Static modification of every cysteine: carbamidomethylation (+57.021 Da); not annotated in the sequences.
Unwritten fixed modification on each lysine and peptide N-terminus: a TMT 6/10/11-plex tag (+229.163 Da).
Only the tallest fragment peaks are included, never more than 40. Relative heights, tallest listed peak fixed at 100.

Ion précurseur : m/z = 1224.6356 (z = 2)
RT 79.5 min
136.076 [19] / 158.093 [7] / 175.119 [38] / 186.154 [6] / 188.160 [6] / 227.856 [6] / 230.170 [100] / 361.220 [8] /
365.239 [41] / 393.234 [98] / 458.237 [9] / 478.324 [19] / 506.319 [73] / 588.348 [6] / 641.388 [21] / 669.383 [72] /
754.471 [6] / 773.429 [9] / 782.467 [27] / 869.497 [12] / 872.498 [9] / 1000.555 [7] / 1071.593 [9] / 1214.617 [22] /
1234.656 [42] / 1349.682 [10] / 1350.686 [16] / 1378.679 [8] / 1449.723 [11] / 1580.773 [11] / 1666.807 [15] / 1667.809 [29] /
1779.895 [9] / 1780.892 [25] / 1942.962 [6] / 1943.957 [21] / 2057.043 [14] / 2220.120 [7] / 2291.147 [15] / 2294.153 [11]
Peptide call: YLYLSTEDYAQVANLNSVR
Confidence: almost certain, 99%
Mods: only the fixed ones
Formula: C107[13C]4H171N26[15N]O35
Theoretical neutral mass: 2447.2535 Da
Bond coverage: 14 of 18
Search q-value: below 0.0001
Protein match: Acetyl-CoA carboxylase, isoform A (Acc, A1Z784)
Observed mass: 2447.257 Da
Annotation: Imm-Y 136.076, y1-17 158.093, y1 175.119, tag ion 230.170, y3 361.220, a1 365.239, b1 393.234, y4-17 458.237, a2 478.324, b2 506.319, y5 588.348, a3 641.388, b3 669.383, a4 754.471, y7 773.429, b4 782.467, b5 869.497, y8 872.498, y9 1000.555, y10 1071.593, b8 1214.617, y11 1234.656, y12 1349.682, y12+i 1350.686, y15 1666.807, y15+i 1667.809, y16 1779.895, y17 1942.962

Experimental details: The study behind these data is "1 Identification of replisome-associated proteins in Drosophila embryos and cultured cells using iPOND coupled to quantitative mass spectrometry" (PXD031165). Sample from Drosophila melanogaster. Conditions of this sample: extract: iPOND streptavidin pull-down of EdU-labelled nascent chromatin; multiplexed conditions: EdU pulse and thymidine chase replicates. Protein cleavage by trypsin. The experiment used HCD for fragmentation.